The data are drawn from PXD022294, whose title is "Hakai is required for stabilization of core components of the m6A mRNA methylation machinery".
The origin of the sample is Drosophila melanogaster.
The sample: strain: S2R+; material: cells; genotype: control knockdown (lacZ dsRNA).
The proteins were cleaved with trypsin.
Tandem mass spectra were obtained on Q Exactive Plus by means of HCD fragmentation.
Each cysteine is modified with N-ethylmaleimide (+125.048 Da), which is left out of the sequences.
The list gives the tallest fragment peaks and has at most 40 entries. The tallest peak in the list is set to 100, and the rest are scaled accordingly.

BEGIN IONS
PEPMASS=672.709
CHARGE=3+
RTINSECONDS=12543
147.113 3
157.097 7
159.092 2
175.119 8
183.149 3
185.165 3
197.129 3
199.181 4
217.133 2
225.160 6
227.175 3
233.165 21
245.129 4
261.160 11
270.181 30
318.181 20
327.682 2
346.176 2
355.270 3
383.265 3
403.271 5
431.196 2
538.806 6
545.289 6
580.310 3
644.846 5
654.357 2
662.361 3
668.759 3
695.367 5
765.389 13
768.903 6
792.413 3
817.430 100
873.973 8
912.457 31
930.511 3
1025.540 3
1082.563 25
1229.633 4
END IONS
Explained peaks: 175.12 y1 +R | 538.81 y8(2+) | 644.85 y10(2+) +PD | 695.37 y11(2+) +T | 768.90 y12(2+) +F | 817.43 y13(2+) +P | 873.97 y14(2+) +L | 930.51 y15(2+) +L | 157.10 b2 +GV | 270.18 b3 +L | 383.27 b4 +L | 792.41 b14-NH3(2+) | 355.27 a4 | 199.18 int LL-CO | 217.13 int PF-CO | 227.18 int LL | 245.13 int PF | 346.18 int PFT
Ranked matches: {"GVLLPFTPDIYRPMLQR": "99%"}
Chemical formula: C94H150N24O23S
Calculated monoisotopic mass: 2015.1026 Da
Explained intensity: 54%
Backbone bonds with an ion: 8 of 16
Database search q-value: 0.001
Neutral mass: 2015.105 Da
Order taken from the database: G1-V2, P8-D9, I10-Q16
Looks chimeric with: IFGIFGQYLER, charge 2, m/z 671.86; its peaks: 261.16 b2 | 318.18 b3 | 580.31 y4 | 765.39 y6 | 912.46 y7 | 1025.54 y8 | 1082.56 y9 | 1229.63 y10